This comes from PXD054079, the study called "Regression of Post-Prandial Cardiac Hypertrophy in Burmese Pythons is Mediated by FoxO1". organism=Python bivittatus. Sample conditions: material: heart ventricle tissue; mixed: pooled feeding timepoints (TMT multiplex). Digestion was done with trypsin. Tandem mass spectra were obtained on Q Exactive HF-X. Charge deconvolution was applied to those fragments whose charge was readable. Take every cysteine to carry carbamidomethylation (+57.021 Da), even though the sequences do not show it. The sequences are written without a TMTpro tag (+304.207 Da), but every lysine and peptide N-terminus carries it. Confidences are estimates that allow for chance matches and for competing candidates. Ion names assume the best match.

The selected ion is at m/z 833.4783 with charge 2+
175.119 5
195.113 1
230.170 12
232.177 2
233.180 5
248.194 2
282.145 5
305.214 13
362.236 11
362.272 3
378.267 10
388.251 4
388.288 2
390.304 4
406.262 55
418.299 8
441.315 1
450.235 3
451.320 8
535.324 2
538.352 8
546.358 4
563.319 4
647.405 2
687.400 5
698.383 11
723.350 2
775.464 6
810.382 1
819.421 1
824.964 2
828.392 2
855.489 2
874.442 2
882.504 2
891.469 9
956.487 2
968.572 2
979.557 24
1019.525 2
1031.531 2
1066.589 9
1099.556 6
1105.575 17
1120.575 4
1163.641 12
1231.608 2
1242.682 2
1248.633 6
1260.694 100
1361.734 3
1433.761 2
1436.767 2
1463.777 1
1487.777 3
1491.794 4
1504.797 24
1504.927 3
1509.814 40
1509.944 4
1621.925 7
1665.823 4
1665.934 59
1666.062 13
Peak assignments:
* 195.113 = int(PP)
* 282.145 = int(PPS)
* 305.214 = whole tag
* 378.267 = a1
* 406.262 = b1
* 450.235 = int(PPSPA)
* 451.320 = y1
* 538.352 = y2
* 563.319 = int(PPSPAL)
* 687.400 = b4
* 698.383 = y3
* 824.964 = prec-NH3(2+)
* 855.489 = b6
* 882.504 = y5
* 968.572 = b7
* 979.557 = y6
* 1066.589 = y7
* 1163.641 = y8
* 1242.682 = y9-H2O
* 1260.694 = y9
Best hit: TPPSPALCSK
Estimated probability: 0.99
Calculated mass: 1664.9417 Da
Taxon: Python bivittatus
Observed mass: 1664.942 Da